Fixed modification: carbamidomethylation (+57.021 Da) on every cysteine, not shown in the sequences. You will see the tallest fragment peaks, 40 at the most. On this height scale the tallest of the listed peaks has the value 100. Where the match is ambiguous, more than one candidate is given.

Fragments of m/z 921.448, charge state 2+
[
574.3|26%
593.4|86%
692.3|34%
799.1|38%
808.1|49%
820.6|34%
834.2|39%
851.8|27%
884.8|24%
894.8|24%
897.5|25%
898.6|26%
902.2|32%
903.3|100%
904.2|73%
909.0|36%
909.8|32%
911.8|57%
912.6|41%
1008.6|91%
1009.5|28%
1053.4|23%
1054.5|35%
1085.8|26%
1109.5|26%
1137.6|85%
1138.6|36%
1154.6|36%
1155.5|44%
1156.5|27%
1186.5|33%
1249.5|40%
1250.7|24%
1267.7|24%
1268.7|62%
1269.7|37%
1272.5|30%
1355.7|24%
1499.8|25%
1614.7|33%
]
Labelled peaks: y5 = 593.4 | y6 = 692.3 | y7 = 820.6 | y9 = 1008.6 | y10 = 1137.6 | y11 = 1268.7 | y12 = 1355.7 | y14 = 1499.8 | y15 = 1614.7 | y15++ = 808.1 | b6 = 574.3 | b12 = 1249.5 | y9 isotope = 1009.5 | y10 isotope = 1138.6 | y11 isotope = 1269.7
Call: NIDSGSMESTQVSFVLK, 99%
PTMs: none | Formula: C78H128N20O29S | Calculated mass: 1840.8877 Da | Backbone bonds with an ion: 9 of 16 | Order not fixed by the main ion series: N1-I2, S4-G5, S9-T10, S13-K17

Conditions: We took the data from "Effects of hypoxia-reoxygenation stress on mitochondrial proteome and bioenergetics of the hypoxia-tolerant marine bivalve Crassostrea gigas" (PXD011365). Sampled organism(s): Magallana gigas. Sample details: material: gill mitochondria; extract: phosphoprotein-enriched mitochondrial proteins. Cleavage enzyme: trypsin. Fragments were measured at unit resolution, so match them within 0.5 m/z.